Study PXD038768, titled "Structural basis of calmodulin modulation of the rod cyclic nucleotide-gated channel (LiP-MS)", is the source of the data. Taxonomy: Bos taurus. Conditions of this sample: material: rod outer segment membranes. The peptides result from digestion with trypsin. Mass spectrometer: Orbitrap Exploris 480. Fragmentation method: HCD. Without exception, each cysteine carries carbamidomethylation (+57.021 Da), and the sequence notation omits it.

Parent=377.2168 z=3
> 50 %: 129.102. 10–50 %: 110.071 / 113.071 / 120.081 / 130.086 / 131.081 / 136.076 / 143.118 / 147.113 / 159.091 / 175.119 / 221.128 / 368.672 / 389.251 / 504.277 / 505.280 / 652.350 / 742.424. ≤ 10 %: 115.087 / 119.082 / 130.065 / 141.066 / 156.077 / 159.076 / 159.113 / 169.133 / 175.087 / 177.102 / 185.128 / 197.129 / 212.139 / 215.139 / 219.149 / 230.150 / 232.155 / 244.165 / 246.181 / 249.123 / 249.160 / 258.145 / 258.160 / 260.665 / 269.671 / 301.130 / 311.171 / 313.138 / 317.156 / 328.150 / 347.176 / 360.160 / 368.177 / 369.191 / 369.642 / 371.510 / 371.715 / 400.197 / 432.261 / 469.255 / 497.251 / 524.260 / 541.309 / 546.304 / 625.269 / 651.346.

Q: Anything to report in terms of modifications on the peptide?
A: Negative.

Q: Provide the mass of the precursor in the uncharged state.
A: The expression (m/z − 1.00728) × 3 evaluates to 1128.629 Da.

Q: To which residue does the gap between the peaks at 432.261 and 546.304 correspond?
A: Between the peaks lies a gap of 114.043, matching asparagine (N), for which the residue mass is 114.043.

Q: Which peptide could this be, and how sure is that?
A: GTTKPVNWVK 0.99

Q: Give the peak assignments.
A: 129.102 = y1-H2O+, 130.086 = y1-NH3+, 131.081 = a2+, 141.066 = b2-H2O+, 147.113 = y1+, 159.076 = b2+, 159.091 = imm W, 246.181 = y2+, 371.715 = y6++, 432.261 = y3+, 546.304 = y4+, 742.424 = y6+

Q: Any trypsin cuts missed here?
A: No site was missed.

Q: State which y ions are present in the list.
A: y1, y2, y3, y4 and y6.

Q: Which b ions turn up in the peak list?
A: b2.

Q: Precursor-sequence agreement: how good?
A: We calculate m/z 377.2170, so the error is -0.5 ppm.